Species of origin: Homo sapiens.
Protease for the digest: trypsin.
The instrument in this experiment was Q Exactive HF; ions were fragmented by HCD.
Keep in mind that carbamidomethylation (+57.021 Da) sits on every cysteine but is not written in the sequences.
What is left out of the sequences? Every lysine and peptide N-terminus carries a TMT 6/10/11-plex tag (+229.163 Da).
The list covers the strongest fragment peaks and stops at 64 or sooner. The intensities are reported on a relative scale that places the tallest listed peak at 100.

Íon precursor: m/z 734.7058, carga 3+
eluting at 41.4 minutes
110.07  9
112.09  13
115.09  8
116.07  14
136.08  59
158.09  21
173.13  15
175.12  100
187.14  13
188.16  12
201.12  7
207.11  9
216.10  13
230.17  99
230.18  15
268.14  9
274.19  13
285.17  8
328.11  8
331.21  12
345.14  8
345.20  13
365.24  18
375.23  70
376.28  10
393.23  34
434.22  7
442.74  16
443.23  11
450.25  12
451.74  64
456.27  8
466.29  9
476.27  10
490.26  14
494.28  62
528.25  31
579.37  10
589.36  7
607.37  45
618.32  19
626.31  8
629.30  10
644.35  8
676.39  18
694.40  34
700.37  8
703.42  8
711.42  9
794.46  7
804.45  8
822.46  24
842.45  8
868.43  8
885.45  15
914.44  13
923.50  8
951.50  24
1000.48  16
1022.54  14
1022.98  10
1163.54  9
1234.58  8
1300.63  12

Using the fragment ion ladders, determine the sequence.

Precursor (3+) at m/z 734.7058: neutral mass 2201.096 Da.

y series from the C-terminal end, starting value H2O + H+ (19.018):
y1 175.12: +156.10 = R
y2 274.19: +99.07 = V
y3 375.23: +101.04 = T
y4 490.26: +115.03 = D
y5 618.32: +128.06 = Q
The last y ion falls 1583.78 short of MH+, which corresponds to a gap, left open

Starting from a proton (1.007), the b series reads from the N-terminus:
b1 393.23: +392.22 = Y with the terminal +229.16
b2 494.28: +101.05 = T
b3 607.37: +113.09 = L/I
b4 694.40: +87.03 = S
b5 822.46: +128.06 = Q
b6 951.50: +129.04 = E
b7 1022.54: +71.04 = A
b9 1300.63: +278.09 = a gap, perhaps D + Y, or F + M, or M + M(+15.99)

Given the precursor mass, the b ion at 1300.63 and the y ion at 618.32 break bonds that are 284.16 apart: a gap, perhaps Q + R

These steps get as far as YTLSQEA[gap 278.09][gap 284.16]QDTVR, leaving the gaps open. Read L as L or I.

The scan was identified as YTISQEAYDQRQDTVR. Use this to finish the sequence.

- YD: calculated 278.090, observed 278.09
- QR: calculated 284.160, observed 284.16
Whole peptide: calculated 2201.092 Da, measured 2201.096.

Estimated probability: 0.99
Peak assignments: 175.12 is y1+, 230.17 is cleaved tag, 375.23 is y3+, 451.74 is y7++, 494.28 is b2+, 136.08 is imm Y, 607.37 is b3+, 694.40 is b4+, 393.23 is b1+, 528.25 is internal DQRQ, 822.46 is b5+, 951.50 is b6+, 158.09 is y1-NH3+, 618.32 is y5+, 365.24 is a1+, 676.39 is b4-H2O+, 442.74 is y7-H2O++, 1000.48 is y8-NH3+, 173.13 is internal IS-CO, 885.45 is y7-NH3+, 1022.54 is b7+, 490.26 is y4+, 274.19 is y2+, 112.09 is imm R-NH3, 216.10 is internal SQ, 914.44 is b13++, 1300.63 is b9+, 443.23 is y7-NH3++, 476.27 is b2-H2O+, 579.37 is a3+, 466.29 is a2+, 1163.54 is y9-NH3+, 626.31 is y10++, 923.50 is a6+, 345.14 is internal SQE, 1234.58 is y10-NH3+, 804.45 is b5-H2O+, 285.17 is internal QR, 201.12 is internal IS, 589.36 is b3-H2O+, 794.46 is a5+